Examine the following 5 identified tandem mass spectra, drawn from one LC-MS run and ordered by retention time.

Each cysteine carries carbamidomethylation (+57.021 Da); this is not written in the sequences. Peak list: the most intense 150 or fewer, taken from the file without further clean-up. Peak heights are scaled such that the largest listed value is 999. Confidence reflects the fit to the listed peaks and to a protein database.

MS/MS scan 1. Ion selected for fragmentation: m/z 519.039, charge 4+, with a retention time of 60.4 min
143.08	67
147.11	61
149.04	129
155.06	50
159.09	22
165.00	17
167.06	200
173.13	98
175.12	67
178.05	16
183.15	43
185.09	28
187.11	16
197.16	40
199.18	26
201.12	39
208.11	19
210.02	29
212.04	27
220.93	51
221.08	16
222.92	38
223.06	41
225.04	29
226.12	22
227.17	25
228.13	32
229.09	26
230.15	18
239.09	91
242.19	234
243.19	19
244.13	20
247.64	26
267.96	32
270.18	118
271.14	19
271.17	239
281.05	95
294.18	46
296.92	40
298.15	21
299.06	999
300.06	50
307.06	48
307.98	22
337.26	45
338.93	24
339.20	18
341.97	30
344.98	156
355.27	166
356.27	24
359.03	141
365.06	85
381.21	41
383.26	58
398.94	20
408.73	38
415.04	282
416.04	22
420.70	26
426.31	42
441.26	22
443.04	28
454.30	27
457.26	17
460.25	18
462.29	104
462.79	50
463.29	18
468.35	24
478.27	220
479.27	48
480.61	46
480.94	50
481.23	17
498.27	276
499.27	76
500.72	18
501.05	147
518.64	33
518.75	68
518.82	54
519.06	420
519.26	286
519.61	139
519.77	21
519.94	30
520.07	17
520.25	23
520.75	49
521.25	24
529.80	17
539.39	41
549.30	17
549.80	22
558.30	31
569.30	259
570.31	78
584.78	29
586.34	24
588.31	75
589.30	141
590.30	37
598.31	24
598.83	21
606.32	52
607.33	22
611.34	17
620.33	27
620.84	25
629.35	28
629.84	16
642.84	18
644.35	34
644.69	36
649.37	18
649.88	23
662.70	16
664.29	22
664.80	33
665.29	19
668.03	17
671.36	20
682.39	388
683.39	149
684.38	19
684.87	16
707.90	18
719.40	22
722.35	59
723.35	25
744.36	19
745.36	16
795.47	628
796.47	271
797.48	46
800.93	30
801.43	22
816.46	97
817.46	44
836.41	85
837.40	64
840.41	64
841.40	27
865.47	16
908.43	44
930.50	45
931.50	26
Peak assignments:
147.11,y1
294.18,y2
381.21,y3
478.27,y4
606.32,y5
719.40,y6
816.46,y7
408.73,y7^2+
930.50,y8
529.80,y9^2+
586.34,y10^2+
707.90,y12^2+
800.93,y14^2+
644.35,y17^3+
668.03,y18^3+
143.08,b2
244.13,b3
629.35,b12^2+
460.25,y4-H2O
588.31,y5-H2O
589.30,y5-NH3
226.12,b3-H2O
228.13,b5-H2O^2+
620.33,b12-H2O^2+
479.27,y4 13C
590.30,y5-NH3 13C
607.33,y5 13C
620.84,b12-H2O^2+ 13C
629.84,b12^2+ 13C
644.69,y17^3+ 13C
801.43,y14^2+ 13C
817.46,y7 13C
931.50,y8 13C
Leading candidate: AATTKADKDIKNPIQPSFK (90%)
Protein match: Mitochondrial nucleoid-associated protein 1 (MTNAP1, Q9BSJ5)
Organism: Homo sapiens
Observed mass: 2072.127 Da

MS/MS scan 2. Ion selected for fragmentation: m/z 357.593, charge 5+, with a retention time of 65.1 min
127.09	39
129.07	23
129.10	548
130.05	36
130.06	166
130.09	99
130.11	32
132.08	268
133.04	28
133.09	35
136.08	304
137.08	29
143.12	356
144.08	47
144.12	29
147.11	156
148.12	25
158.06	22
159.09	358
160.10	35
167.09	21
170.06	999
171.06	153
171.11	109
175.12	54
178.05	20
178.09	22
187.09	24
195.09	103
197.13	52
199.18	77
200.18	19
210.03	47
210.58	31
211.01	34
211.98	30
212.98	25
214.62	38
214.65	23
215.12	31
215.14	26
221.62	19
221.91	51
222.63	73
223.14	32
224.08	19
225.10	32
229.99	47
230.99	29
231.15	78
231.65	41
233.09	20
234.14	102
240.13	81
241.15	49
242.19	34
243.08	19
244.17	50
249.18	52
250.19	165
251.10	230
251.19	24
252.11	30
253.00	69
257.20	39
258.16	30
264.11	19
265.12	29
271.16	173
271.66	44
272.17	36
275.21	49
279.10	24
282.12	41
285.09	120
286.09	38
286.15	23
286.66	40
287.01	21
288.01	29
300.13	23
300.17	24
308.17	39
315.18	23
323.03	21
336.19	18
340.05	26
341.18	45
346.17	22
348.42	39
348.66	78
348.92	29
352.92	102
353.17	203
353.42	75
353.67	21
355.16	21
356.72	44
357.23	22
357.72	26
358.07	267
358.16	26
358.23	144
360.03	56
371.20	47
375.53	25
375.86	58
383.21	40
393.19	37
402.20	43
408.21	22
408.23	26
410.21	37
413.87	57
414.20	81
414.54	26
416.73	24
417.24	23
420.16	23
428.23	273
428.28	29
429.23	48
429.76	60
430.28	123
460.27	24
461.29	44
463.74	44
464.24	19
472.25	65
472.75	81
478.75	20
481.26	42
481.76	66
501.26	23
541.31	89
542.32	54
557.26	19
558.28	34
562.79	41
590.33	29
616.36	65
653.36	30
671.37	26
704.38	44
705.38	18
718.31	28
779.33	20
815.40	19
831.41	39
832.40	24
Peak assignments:
147.11,y1
234.14,y2
371.20,y3
428.23,y4
214.62,y4^2+
541.31,y5
271.16,y5^2+
171.11,b2
501.26,b9^2+
129.10,y1-H2O
130.09,y1-NH3
410.21,y4-H2O
383.21,y7-H2O^2+
557.26,b10-NH3^2+
143.12,a2
133.04,Imm-C(cam)
144.12,a2 13C
148.12,y1 13C
271.66,y5^2+ 13C
429.23,y4 13C
Leading candidate: GILKKGDECELLGHSK (90%)
Protein match: Elongation factor Tu, mitochondrial (TUFM, P49411)
Organism: Homo sapiens
Observed mass: 1782.929 Da

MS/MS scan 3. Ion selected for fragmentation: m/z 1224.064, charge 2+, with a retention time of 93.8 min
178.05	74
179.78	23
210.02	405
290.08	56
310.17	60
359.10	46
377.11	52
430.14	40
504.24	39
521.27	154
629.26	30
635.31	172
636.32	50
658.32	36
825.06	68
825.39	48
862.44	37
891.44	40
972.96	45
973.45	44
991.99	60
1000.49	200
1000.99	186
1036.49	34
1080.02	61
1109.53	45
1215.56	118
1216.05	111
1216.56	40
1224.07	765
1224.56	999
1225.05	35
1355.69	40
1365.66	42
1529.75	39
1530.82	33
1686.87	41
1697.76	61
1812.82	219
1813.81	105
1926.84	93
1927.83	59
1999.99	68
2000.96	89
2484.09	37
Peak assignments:
310.17,y2
521.27,y4
635.31,y5
1999.99,y17
1000.49,y17^2+
290.08,b2
377.11,b3
1697.76,b15
1812.82,b16
1926.84,b17
504.24,y4-NH3
991.99,y17-NH3^2+
359.10,b3-H2O
430.14,b4-H2O
1215.56,p-NH3^2+
1224.07,p^2+
636.32,y5 13C
1000.99,y17^2+ 13C
1216.05,p-NH3^2+ 13C
1224.56,p^2+ 13C
1813.81,b16 13C
Leading candidate: CESAPGCGVWQRPVIDNPNYK (90%)
Protein match: Calnexin (CANX, P27824)
Organism: Homo sapiens
Observed mass: 2446.113 Da

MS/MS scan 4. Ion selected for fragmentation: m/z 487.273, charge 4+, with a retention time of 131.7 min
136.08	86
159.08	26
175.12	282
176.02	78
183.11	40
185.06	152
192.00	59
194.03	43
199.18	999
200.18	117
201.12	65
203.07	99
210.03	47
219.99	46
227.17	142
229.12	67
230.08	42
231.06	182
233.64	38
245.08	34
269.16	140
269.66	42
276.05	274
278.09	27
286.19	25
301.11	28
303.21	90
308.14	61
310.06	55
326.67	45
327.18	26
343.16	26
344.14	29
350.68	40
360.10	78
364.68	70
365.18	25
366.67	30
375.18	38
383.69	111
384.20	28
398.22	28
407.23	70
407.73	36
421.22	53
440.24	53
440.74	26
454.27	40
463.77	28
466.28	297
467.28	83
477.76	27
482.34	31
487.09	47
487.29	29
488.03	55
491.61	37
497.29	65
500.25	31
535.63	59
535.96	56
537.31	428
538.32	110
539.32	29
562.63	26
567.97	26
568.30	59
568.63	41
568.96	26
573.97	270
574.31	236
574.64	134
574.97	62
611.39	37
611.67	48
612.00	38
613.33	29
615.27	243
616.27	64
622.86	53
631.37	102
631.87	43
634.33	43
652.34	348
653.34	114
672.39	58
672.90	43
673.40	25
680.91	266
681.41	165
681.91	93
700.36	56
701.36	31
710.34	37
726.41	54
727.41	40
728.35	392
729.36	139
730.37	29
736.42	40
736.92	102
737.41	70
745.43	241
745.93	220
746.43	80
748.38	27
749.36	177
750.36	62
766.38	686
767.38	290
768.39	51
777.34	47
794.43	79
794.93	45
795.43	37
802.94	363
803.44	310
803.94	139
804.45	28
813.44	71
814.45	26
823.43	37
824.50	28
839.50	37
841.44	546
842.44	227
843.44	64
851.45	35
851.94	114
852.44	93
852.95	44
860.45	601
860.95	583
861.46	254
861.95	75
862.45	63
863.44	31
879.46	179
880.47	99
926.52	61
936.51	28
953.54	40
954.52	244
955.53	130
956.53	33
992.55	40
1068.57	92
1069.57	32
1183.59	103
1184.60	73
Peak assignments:
175.12,y1
303.21,y2
466.28,y3
233.64,y3^2+
537.31,y4
269.16,y4^2+
652.34,y5
326.67,y5^2+
766.38,y6
383.69,y6^2+
879.46,y7
440.24,y7^2+
992.55,y8
631.37,y10^2+
680.91,y11^2+
454.27,y11^3+
745.43,y12^2+
497.29,y12^3+
802.94,y13^2+
535.63,y13^3+
860.45,y14^2+
573.97,y14^3+
611.67,y15^3+
227.17,b2
841.44,b7
421.22,b7^2+
954.52,b8
477.76,b8^2+
286.19,y2-NH3
634.33,y5-H2O
748.38,y6-H2O
749.36,y6-NH3
375.18,y6-NH3^2+
622.86,y10-NH3^2+
672.39,y11-NH3^2+
736.42,y12-H2O^2+
736.92,y12-NH3^2+
794.43,y13-NH3^2+
851.45,y14-H2O^2+
851.94,y14-NH3^2+
823.43,b7-H2O
936.51,b8-H2O
199.18,a2
813.44,a7
926.52,a8
201.12,internal-ID-CO
203.07,internal-DD-CO
229.12,internal-ID
230.08,internal-ND
231.06,internal-DD
245.08,internal-DE
301.11,internal-NDA
343.16,internal-IND
344.14,internal-IDD
360.10,internal-DDE
482.34,internal-VRIL
500.25,internal-DEVR
136.08,Imm-Y
200.18,a2 13C
269.66,y4^2+ 13C
327.18,y5^2+ 13C
384.20,y6^2+ 13C
440.74,y7^2+ 13C
467.28,y3 13C
535.96,y13^3+ 13C
538.32,y4 13C
539.32,y4 13C2
574.31,y14^3+ 13C
574.64,y14^3+ 13C2
574.97,y14^3+ 13C3
612.00,y15^3+ 13C
631.87,y10^2+ 13C
653.34,y5 13C
672.90,y11-NH3^2+ 13C
673.40,y11-NH3^2+ 13C2
681.41,y11^2+ 13C
681.91,y11^2+ 13C2
745.93,y12^2+ 13C
746.43,y12^2+ 13C2
750.36,y6-NH3 13C
767.38,y6 13C
768.39,y6 13C2
794.93,y13-NH3^2+ 13C
795.43,y13-NH3^2+ 13C2
803.44,y13^2+ 13C
803.94,y13^2+ 13C2
804.45,y13^2+ 13C3
814.45,a7 13C
842.44,b7 13C
843.44,b7 13C2
860.95,y14^2+ 13C
861.46,y14^2+ 13C2
861.95,y14^2+ 13C3
880.47,y7 13C
955.53,b8 13C
956.53,b8 13C2
Leading candidate: LIDDEVRILINDAYKR (99%)
Protein match: Mitochondrial inner membrane m-AAA protease component AFG3L2 (AFG3L2, Q9Y4W6)
Organism: Homo sapiens
Observed mass: 1945.063 Da

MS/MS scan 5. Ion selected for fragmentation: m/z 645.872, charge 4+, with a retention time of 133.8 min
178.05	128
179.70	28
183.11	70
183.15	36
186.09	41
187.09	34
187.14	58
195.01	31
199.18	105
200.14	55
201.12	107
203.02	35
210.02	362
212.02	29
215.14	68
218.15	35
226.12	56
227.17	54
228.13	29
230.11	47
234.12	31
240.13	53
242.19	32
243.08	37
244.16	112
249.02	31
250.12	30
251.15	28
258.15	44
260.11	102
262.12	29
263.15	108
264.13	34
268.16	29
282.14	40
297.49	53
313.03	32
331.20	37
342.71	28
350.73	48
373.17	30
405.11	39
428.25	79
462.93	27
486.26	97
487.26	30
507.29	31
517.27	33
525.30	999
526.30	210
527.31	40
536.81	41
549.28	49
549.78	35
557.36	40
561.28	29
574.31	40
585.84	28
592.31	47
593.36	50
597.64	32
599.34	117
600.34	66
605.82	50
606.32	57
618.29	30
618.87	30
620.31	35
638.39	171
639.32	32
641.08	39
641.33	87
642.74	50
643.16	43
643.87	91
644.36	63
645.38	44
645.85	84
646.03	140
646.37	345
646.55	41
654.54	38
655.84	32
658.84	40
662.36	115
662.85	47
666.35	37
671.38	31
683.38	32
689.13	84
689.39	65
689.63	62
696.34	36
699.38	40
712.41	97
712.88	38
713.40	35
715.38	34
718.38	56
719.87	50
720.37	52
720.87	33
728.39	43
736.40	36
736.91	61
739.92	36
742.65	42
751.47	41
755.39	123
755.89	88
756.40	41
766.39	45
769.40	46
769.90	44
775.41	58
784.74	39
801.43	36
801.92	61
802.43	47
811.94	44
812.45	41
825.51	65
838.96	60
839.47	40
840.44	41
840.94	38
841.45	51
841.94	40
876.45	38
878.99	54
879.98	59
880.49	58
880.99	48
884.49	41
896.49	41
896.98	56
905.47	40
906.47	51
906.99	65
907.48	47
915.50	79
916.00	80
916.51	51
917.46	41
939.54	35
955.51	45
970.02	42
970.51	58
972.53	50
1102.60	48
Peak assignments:
244.16,y2
331.20,y3
428.25,y4
525.30,y5
263.15,y5^2+
638.39,y6
751.47,y7
618.87,y12^2+
683.38,y13^2+
739.92,y14^2+
227.17,b2
599.34,b5
712.41,b6
825.51,b7
939.54,b8
1102.60,b9
736.91,b12^2+
879.98,b15^2+
915.50,b16^2+
507.29,y5-H2O
728.39,b12-NH3^2+
906.99,b16-NH3^2+
199.18,a2
230.11,internal-TGA
264.13,internal-PPS-H2O
282.14,internal-PPS
373.17,internal-KED
526.30,y5 13C
880.49,b15^2+ 13C
880.99,b15^2+ 13C2
916.00,b16^2+ 13C
916.51,b16^2+ 13C2
Leading candidate: ILKEDILNYLEKQTGAILPPSPK (99%)
Protein match: Lipoamide acyltransferase component of branched-chain alpha-keto acid dehydrogenase complex, mitochondrial (DBT, P11182)
Organism: Homo sapiens
Observed mass: 2579.459 Da

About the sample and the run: The study's record names Homo sapiens and Mus musculus. Digestion of the proteins employed trypsin. Instrument | Q Exactive.